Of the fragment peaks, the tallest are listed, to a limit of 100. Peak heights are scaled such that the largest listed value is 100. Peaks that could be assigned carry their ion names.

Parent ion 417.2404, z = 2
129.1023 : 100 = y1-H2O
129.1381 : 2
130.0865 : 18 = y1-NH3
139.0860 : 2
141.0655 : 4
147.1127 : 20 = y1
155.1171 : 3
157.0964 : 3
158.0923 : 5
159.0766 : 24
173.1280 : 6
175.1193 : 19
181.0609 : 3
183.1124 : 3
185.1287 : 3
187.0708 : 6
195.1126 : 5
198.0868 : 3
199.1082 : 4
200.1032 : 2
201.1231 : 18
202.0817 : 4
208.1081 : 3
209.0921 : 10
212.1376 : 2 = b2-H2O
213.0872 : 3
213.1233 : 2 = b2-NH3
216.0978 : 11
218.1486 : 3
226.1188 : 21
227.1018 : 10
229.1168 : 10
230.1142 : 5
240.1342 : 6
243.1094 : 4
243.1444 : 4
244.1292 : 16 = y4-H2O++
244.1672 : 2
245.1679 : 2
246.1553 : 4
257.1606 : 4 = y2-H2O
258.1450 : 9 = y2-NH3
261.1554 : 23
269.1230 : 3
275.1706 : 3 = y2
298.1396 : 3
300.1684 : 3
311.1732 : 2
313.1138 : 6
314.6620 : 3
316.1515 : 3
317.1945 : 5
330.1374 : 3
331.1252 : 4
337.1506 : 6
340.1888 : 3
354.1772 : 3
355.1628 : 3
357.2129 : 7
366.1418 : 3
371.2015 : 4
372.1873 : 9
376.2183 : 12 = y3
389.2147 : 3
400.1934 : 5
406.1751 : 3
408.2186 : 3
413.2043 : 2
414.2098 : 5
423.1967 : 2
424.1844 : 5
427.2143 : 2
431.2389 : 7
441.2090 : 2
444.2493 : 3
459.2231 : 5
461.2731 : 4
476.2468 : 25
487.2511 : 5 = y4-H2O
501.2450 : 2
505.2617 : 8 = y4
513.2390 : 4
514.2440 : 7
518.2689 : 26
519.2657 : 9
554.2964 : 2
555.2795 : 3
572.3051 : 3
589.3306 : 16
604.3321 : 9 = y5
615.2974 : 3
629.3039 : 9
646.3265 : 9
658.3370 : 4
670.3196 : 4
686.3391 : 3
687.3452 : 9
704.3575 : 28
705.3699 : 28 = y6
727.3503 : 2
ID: KTVETQK (prob. 99%)
Formula: C35H64N10O13 | Error: +1.0 ppm | Bond coverage: 6 of 6 | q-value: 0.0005 | Protein match: E3 ubiquitin-protein ligase TRIM21 (TRIM21, P19474) | Residues: 169-175 | Neutral mass: 832.466 Da | Order taken from the database: none
Probable co-eluting peptide: KDISQNK (2+), giving 261.16 [y2] | 357.21 [b3] | 389.21 [y3] | 476.25 [y4] | 572.31 [b5] | 589.33 [y5] | 704.36 [y6]

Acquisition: Sample organism: Homo sapiens. The sample: strain: HEK293T; material: cells; genotype: 3x-FLAG-viperin overexpression; treatment: anti-FLAG pull-down; extract: anti-FLAG immunoprecipitation. Protease: trypsin. Run on Orbitrap Fusion, fragmented with HCD.